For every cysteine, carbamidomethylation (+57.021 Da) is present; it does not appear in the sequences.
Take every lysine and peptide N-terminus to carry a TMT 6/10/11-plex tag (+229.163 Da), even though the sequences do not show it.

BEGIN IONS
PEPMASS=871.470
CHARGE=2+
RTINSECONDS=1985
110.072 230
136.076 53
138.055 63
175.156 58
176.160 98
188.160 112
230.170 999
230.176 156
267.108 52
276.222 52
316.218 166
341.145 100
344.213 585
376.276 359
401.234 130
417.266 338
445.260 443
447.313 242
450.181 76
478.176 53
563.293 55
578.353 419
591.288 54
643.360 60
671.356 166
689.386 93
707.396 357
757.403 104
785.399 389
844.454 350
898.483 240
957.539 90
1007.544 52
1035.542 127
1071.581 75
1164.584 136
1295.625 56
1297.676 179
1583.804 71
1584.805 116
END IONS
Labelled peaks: 110.072 -> immonium H | 230.170 -> intact tag | 267.108 -> internal HE | 316.218 -> a1 | 341.145 -> internal PEN | 344.213 -> b1 | 376.276 -> y1 | 417.266 -> a2 | 445.260 -> b2 | 447.313 -> y2 | 578.353 -> y3 | 591.288 -> internal PENLH | 643.360 -> a4 | 671.356 -> b4 | 689.386 -> y4-H2O | 707.396 -> y4 | 757.403 -> a5 | 785.399 -> b5 | 844.454 -> y5 | 898.483 -> b6 | 957.539 -> y6 | 1007.544 -> a7 | 1035.542 -> b7 | 1071.581 -> y7 | 1164.584 -> b8 | 1295.625 -> b9 | 1297.676 -> y9
Likeliest peptide: NTPENLHEMAK [confident, 99%]
Modified residues: only the fixed ones
Intensity explained: 86%
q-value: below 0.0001
Protein match: Endoribonuclease LACTB2 (LACTB2, Q53H82)
Organism: Homo sapiens

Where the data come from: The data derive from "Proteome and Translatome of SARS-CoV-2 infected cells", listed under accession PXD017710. Biological source: Homo sapiens. Experimental condition: run type: fraction series; material: cells; fraction: 3. The sample was digested using trypsin. The spectra come from Q Exactive HF, and fragmentation was by HCD.